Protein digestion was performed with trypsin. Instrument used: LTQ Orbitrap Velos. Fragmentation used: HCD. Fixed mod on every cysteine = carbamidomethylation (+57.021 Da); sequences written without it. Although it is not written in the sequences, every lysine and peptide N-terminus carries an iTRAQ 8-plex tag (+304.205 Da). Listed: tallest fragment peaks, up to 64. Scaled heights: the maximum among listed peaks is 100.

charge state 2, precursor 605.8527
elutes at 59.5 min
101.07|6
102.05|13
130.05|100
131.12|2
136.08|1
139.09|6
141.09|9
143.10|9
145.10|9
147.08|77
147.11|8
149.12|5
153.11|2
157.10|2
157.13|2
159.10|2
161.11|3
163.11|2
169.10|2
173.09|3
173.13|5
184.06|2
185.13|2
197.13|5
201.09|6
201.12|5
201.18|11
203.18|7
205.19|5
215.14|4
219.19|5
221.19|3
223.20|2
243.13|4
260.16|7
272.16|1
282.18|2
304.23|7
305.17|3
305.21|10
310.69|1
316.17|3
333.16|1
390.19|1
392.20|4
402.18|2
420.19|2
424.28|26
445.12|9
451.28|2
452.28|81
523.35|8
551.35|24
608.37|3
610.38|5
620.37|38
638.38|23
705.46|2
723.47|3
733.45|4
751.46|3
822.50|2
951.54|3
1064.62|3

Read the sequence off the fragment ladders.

Precursor m/z 605.8527 at 2+ works out to 1209.691 Da neutral mass.

b ladder from the N-terminus, baseline proton = 1.007:
b1 452.28: +451.27 = F with the terminal +304.21
b2 551.35: +99.07 = V
b3 638.38: +87.03 = S
b4 751.46: +113.08 = L/I
b5 822.50: +71.04 = A
b6 951.54: +129.04 = E
b7 1064.62: +113.08 = L/I
Last b ion to MH+ minus water: 128.07 = Q

Peptide: FVSLAELQ | calculated mass: 1209.691 Da. The masses do not tell L from I, so that choice is not read from the ladders.

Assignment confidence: 99%
Fragment matches:
y1 147.08
y2 260.16
b1 452.28
b2 551.35
b3 638.38
b4 751.46
b5 822.50
b6 951.54
b7 1064.62
y1-NH3 130.05
y2-NH3 243.13
b3-H2O 620.37
b4-H2O 733.45
a1 424.28
a2 523.35
a3 610.38
a4 723.47
internal LA-CO 157.13
internal AE-CO 173.09
internal SL-CO 173.13
internal LA 185.13
internal AE 201.09
internal SL 201.12
internal SLA 272.16
Q immonium 101.07
E immonium 102.05
tag ion 305.21